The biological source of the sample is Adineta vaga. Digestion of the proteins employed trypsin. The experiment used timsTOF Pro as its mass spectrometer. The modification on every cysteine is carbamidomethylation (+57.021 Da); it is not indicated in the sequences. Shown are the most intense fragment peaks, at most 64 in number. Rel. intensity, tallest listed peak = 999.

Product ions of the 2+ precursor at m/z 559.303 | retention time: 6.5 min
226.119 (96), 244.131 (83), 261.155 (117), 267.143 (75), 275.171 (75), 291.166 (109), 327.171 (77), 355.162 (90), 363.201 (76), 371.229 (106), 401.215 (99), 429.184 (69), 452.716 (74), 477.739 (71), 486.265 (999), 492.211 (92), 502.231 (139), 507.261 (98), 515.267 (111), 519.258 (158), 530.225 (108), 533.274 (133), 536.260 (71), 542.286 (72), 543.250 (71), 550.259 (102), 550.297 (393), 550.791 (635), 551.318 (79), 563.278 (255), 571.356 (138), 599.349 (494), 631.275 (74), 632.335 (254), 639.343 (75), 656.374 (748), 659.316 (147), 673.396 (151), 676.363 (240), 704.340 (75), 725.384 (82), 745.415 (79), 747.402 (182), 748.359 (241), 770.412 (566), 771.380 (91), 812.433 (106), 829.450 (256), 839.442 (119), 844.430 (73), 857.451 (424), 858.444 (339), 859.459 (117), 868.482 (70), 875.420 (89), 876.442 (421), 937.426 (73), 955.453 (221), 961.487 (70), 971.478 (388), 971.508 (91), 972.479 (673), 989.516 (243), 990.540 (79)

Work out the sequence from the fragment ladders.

The precursor ion (m/z 559.303, charge 2+) has a neutral mass of 1116.591 Da.

Series: y; read from: C-terminus; start: water plus a proton (19.018):
y2 261.155: +242.137 = perhaps E + L/I, or K + N (order unknown)
y? 519.258: +258.103 = a gap consistent with E + E
y? 632.335: +113.077 = L/I
y? 961.487: +329.152 = a gap that this step does not resolve
Whole peptide (MH+) minus the last y ion: 156.11 = R

With a proton (1.007) as the starting point, the b ladder from the N-terminus reads:
b? 486.265: +485.258 = a gap that this step does not resolve
b? 599.349: +113.084 = L/I
b? 656.374: +57.025 = G
b? 770.412: +114.038 = N
b? 857.451: +87.039 = S
b? 971.478: +114.027 = N
Last b -> MH+ - H2O (whole peptide): 128.11 = K

These steps get as far as R{329.152}LGNSNK, leaving the gaps open. Read L as L or I.

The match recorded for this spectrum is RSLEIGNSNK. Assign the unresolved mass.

SLE weighs 329.159, for the gap of 329.152.
The peptide's calculated mass is 1116.589 Da.

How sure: 99%
Peak annotations: 244.131 is y(2)-17, 261.155 is y(2), 477.739 is b(9)-17^2, 486.265 is b(4), 502.231 is y(5)-17, 519.258 is y(5), 550.297 is precursor-18^2, 550.791 is precursor-17^2, 571.356 is a(5), 599.349 is b(5), 632.335 is y(6), 639.343 is b(6)-17, 656.374 is b(6), 770.412 is b(7), 829.450 is a(8), 839.442 is b(8)-18, 857.451 is b(8), 961.487 is y(9), 971.478 is b(9)
Further peaks fit a co-eluting peptide: KIEALGSQSGK [z=2] - 291.166 is y(3), 371.229 is b(3), 563.278 is y(6), 676.363 is y(7), 747.402 is y(8), 876.442 is y(9), 971.508 is b(10), 989.516 is y(10)